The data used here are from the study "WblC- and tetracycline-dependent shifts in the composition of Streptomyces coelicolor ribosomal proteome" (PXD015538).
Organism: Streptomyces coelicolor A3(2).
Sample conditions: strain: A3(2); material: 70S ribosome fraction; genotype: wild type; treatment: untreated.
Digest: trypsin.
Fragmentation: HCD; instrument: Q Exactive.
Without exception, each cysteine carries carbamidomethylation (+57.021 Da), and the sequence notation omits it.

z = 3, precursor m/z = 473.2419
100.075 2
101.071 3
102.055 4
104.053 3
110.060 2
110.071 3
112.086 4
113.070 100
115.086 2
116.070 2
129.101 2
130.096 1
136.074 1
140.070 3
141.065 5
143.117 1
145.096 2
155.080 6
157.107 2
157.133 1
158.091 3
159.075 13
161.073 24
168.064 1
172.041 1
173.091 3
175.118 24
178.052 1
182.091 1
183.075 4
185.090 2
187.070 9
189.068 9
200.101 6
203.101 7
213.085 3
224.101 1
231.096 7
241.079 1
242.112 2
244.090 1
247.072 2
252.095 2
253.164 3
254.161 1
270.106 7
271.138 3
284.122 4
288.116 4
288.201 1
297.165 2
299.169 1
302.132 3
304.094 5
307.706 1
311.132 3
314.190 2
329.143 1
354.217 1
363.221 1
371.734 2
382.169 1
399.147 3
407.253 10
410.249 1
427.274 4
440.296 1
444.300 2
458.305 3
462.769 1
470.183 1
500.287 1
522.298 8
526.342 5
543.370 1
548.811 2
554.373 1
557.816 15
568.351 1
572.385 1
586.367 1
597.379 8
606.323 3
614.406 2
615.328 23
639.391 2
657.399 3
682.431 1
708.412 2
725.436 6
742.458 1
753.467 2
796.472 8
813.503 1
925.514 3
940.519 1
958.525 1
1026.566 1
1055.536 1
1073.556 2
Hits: unknown